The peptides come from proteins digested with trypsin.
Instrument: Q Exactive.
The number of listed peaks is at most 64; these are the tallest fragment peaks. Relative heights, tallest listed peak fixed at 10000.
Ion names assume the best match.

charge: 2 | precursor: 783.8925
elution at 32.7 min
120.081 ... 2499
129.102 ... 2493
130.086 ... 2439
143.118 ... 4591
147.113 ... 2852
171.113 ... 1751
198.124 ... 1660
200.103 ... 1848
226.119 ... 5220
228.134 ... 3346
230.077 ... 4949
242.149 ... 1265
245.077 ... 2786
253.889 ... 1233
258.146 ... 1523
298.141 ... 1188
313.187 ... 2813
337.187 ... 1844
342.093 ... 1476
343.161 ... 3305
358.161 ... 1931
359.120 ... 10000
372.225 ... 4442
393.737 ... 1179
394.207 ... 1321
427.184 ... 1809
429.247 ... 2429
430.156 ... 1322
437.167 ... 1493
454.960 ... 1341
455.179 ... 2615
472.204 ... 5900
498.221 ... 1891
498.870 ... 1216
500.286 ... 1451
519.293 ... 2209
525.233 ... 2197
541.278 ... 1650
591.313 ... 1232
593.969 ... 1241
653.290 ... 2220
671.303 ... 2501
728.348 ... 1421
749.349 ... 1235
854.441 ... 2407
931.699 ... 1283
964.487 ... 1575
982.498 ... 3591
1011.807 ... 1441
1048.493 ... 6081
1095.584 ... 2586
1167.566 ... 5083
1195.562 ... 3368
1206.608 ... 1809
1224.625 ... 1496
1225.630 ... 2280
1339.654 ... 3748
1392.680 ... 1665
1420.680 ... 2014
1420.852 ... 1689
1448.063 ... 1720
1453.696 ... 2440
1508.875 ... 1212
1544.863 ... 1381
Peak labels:
120.081: Imm-F
129.102: y1-H2O
130.086: y1-NH3
147.113: y1
198.124: int. PQ-CO
200.103: int. QA
226.119: int. PQ
228.134: b2
230.077: int. ND
242.149: int. IQ
245.077: int. DE
258.146: y2-NH3
313.187: int. IQA
343.161: b3
358.161: int. DEI
359.120: int. NDE
372.225: y3
455.179: b4-NH3
472.204: b4
519.293: y4
653.290: y5-NH3
854.441: y7
964.487: y8-H2O
982.498: y8
1048.493: b9
1095.584: y9
1167.566: a10
1195.562: b10
1206.608: y10-H2O
1224.625: y10
1339.654: y11
1392.680: a12
1420.680: b12
1453.696: y12
Plausible peptides:
1. INDEIQALEFPQK and a sodium ion in place of a proton (+21.982 Da), position not fixed by the fragments (prob. 90%)